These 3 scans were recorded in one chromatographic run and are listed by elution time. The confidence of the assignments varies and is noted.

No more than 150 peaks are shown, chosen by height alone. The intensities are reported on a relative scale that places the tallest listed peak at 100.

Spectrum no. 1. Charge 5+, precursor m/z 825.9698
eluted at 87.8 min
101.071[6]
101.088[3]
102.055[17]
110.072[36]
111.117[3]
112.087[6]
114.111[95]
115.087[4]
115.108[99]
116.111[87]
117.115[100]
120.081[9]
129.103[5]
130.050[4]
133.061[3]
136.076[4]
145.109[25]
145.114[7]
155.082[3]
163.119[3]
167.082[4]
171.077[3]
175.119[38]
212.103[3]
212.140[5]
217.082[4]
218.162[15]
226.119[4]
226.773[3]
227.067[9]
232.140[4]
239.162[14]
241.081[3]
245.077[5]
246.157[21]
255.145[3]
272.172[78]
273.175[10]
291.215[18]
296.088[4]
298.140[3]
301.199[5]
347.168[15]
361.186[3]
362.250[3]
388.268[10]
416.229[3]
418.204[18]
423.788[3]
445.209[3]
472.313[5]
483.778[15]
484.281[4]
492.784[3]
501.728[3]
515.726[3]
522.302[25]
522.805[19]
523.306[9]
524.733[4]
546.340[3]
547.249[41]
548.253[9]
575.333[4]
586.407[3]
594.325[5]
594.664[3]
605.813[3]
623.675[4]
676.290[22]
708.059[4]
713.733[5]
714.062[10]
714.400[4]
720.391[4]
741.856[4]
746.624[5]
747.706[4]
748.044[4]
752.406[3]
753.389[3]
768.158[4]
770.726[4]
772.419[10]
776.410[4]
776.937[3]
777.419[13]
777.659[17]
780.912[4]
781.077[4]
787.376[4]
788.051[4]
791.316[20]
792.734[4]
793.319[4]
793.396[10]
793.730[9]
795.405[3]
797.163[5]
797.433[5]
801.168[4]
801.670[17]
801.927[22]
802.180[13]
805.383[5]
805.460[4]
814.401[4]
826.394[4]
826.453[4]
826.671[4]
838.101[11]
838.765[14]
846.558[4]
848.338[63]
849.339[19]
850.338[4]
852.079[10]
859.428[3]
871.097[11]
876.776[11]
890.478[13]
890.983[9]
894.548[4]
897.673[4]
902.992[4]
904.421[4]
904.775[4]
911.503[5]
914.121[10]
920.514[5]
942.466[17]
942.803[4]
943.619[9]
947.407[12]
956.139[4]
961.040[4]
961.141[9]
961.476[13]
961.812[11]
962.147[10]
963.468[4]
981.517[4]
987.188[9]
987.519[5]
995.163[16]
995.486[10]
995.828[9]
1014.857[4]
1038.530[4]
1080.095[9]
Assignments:
175.119  y1 +R
272.172  y2 +P
298.140  y4++ +RS[+79.9663]
232.140  b1 +[+144.1021]-S
347.168  b2 +D
418.204  b3 +A
547.249  b4 +E
676.290  b5 +E
791.316  b6 +D
848.338  b7 +G
947.407  b8 +V
255.145  y2-NH3
483.778  y8-H3PO4++
605.813  y10-H3PO4++
890.478  y14-H3PO4++
814.401  PK[+144.1021]AEED internal
101.071  imm Q
102.055  imm E
112.087  imm R-NH3
145.109  whole tag
114.111  tag reporter
115.108  tag reporter
116.111  tag reporter
117.115  tag reporter
273.175  y2 isotope
484.281  y8-H3PO4++ isotope
548.253  b4 isotope
849.339  b7 isotope
850.338  b7 2nd isotope
890.983  y14-H3PO4++ isotope
First choice: [+144.1021]-SDAEEDGVTGS[+79.9663]QDEEDSK[+144.1021]PK[+144.1021]AEEDEILNRS[+79.9663]PR with an M+1 precursor
Assignment confidence: low, 40%
Not ruled out: [+144.1021]-SDAEEDGVTGSQDEEDS[+79.9663]K[+144.1021]PK[+144.1021]AEEDEILNRS[+79.9663]PR with an M+1 precursor (low, 40%); [+144.1021]-SDAEEDGVT[+79.9663]GSQDEEDSK[+144.1021]PK[+144.1021]AEEDEILNRS[+79.9663]PR with an M+1 precursor (very low, 10%)

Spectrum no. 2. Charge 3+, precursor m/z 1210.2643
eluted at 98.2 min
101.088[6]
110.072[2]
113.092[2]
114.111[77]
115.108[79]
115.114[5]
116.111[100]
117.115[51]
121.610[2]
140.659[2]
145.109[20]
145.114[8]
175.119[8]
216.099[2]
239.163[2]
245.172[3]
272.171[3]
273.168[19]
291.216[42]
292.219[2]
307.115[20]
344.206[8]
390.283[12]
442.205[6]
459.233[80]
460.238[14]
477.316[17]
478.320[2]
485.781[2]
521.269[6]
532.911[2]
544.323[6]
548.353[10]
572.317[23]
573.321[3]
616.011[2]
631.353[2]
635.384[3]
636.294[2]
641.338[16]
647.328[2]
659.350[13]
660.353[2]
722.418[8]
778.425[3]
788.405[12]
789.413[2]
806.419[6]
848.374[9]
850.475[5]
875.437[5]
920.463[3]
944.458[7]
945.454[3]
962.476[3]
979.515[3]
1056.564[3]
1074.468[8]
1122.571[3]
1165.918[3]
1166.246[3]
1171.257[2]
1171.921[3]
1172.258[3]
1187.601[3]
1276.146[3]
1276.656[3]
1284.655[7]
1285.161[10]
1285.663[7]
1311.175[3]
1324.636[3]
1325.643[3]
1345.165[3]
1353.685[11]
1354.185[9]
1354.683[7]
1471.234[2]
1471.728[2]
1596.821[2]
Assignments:
291.216  y1 +K[+144.1021]
390.283  y2 +V
477.316  y3 +S
239.163  y3++
548.353  y4 +A
635.384  y5 +S
722.418  y6 +S
850.475  y7 +Q
979.515  y8 +E
1324.636  y11 +SEE
1596.821  y12 +K[+144.1021]
920.463  y14++ +NE
1056.564  y15++ +K[+144.1021]
1284.655  y19++
273.168  b1 +[+144.1021]-Q
344.206  b2 +A
459.233  b3 +D
572.317  b4 +L
659.350  b5 +S
806.419  b6 +F
442.205  b3-NH3
641.338  b5-H2O
788.405  b6-H2O
875.437  b7-H2O
962.476  b8-H3PO4
1276.146  b19-H3PO4++
245.172  a1
544.323  a4
631.353  a5
778.425  a6
216.099  QS internal
647.328  EMK[+144.1021]N internal
145.109  whole tag
114.111  tag reporter
115.108  tag reporter
115.114  tag reporter
116.111  tag reporter
117.115  tag reporter
292.219  y1 isotope
460.238  b3 isotope
478.320  y3 isotope
573.321  b4 isotope
660.353  b5 isotope
789.413  b6-H2O isotope
1276.656  b19-H3PO4++ isotope
1285.161  y19++ isotope
1285.663  y19++ 2nd isotope
1325.643  y11 isotope
First choice: [+144.1021]-QADLSFSS[+79.9663]PVEMK[+144.1021]NEK[+144.1021]SEEEQSSASVK[+144.1021] with an M+1 precursor
Assignment confidence: medium, 65%
Not ruled out: [+144.1021]-QADLSFS[+79.9663]SPVEMK[+144.1021]NEK[+144.1021]SEEEQSSASVK[+144.1021] with an M+1 precursor (very low, 35%)

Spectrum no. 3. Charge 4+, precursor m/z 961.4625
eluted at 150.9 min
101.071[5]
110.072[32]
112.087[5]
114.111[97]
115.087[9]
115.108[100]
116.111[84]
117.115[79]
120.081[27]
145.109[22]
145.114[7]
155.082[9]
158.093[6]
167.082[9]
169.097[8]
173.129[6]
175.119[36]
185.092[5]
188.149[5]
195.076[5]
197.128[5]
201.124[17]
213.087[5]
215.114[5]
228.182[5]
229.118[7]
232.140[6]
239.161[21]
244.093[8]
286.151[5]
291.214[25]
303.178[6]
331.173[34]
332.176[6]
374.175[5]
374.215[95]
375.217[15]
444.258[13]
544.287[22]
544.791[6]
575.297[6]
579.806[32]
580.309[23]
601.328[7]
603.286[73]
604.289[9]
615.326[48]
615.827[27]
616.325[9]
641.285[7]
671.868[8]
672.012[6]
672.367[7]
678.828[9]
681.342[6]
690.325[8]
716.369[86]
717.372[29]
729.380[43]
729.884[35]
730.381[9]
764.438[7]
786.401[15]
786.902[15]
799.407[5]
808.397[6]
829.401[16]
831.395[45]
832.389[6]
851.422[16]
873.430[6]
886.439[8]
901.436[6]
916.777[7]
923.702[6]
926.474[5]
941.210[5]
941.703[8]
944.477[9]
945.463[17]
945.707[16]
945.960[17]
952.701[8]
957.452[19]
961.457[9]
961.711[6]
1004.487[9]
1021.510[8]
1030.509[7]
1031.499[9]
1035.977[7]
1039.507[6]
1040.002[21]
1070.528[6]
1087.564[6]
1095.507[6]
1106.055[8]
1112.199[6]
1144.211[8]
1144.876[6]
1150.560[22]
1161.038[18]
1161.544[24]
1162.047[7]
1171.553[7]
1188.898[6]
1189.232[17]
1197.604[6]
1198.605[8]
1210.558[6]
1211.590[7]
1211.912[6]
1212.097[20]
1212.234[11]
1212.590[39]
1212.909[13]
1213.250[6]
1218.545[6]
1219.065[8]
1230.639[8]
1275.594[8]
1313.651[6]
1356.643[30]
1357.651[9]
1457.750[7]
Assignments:
175.119  y1 +R
232.140  y2 +G
303.178  y3 +A
374.215  y4 +A
603.286  y7 +GGD
716.369  y8 +L
831.395  y9 +D
944.477  y10 +L
1356.643  y15
678.828  y15++
1035.977  y22++
331.173  b2 +[+144.1021]-AD
444.258  b3 +L
575.297  b4 +M
690.325  b5 +D
1087.564  b8 +RLQ
544.287  b8++
579.806  b9++ +A
615.326  b10++ +A
671.868  b11++ +L
1457.750  b12 +D
729.380  b12++
786.401  b13++ +N
886.439  b15++ +EA
1021.510  b18++ +GGR
681.342  b18+++
829.401  b22+++
1004.487  b28+++
158.093  y1-NH3
215.114  y2-NH3
286.151  y3-NH3
926.474  y10-H2O
188.149  a1
155.082  PG internal
169.097  PA internal
173.129  SL-CO internal
201.124  SL internal
229.118  DL internal
244.093  NE internal
101.071  imm Q
112.087  imm R-NH3
145.109  whole tag
114.111  tag reporter
115.108  tag reporter
116.111  tag reporter
117.115  tag reporter
332.176  b2 isotope
375.217  y4 isotope
544.791  b8++ isotope
580.309  b9++ isotope
604.289  y7 isotope
615.827  b10++ isotope
616.325  b10++ 2nd isotope
672.367  b11++ isotope
717.372  y8 isotope
729.884  b12++ isotope
730.381  b12++ 2nd isotope
786.902  b13++ isotope
1357.651  y15 isotope
First choice: [+144.1021]-ADLMDRLQAALDNEAGGRPAM[+15.9949]EPGNGSLDLGGDAAGR with an M+1 precursor
Assignment confidence: fairly high, 95%
Modifications: an iTRAQ 4-plex tag on the N-terminus and oxidation on M21
Monoisotopic mass: 3840.8241 Da

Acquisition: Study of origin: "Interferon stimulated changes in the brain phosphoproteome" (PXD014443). The material is from Mus musculus. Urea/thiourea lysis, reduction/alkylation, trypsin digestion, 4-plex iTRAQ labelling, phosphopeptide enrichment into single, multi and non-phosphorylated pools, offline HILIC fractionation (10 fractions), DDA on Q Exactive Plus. enzyme=trypsin.